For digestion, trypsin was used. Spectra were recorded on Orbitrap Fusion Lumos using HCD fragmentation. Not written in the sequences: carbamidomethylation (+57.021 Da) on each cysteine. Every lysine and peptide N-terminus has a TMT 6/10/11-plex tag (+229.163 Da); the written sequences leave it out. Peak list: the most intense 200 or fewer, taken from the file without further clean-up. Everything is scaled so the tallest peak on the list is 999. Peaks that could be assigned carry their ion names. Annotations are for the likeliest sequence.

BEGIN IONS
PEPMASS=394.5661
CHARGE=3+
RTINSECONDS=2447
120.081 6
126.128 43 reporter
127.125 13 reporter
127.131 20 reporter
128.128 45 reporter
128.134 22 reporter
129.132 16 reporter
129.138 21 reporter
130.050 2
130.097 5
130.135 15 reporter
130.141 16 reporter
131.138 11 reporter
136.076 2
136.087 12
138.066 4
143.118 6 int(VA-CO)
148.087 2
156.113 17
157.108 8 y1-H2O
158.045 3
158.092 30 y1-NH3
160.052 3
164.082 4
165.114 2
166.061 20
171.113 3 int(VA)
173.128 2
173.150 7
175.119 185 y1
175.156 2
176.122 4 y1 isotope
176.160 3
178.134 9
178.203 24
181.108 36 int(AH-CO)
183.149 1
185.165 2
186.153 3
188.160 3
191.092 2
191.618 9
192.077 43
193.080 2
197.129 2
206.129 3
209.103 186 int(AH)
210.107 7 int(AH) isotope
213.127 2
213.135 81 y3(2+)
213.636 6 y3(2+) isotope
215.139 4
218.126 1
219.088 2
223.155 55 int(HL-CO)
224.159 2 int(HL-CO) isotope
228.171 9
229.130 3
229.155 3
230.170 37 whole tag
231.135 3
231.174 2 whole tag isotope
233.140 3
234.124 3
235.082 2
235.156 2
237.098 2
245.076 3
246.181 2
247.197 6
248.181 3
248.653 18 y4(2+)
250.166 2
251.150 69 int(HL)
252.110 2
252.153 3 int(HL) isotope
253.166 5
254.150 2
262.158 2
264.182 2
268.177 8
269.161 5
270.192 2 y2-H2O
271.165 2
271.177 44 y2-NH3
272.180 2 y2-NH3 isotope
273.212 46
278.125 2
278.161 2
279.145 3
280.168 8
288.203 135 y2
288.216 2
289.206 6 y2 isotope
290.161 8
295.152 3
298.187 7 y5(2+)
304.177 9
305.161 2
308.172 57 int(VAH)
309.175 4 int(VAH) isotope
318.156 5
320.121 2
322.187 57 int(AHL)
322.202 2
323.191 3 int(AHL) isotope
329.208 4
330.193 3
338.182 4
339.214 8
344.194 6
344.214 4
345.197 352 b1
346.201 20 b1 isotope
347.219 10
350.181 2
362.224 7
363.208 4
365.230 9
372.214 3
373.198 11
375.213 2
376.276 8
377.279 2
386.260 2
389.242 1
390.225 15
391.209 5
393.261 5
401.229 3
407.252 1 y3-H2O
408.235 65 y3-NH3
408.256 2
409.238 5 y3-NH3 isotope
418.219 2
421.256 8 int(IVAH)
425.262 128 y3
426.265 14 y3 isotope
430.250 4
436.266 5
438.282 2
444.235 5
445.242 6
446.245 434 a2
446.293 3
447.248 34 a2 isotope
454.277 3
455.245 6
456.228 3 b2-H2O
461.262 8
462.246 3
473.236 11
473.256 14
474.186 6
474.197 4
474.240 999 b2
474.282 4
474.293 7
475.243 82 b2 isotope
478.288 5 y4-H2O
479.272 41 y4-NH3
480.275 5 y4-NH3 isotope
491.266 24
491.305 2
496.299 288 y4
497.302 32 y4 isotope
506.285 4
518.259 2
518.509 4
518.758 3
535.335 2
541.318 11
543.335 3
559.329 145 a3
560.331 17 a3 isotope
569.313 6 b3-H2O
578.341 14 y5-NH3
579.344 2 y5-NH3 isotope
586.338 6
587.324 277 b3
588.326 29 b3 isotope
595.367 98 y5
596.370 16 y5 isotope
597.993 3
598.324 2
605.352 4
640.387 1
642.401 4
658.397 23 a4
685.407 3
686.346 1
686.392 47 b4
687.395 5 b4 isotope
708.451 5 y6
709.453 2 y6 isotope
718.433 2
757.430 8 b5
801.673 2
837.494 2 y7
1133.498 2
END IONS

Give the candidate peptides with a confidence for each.
#1 DEIVAHLR	high

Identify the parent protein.
Complex I intermediate-associated protein 30, mitochondrial (Ndufaf1, Q9CWX2), residues 100 to 107.

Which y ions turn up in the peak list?
y1, y2, y3, y4, y5, y6 and y7.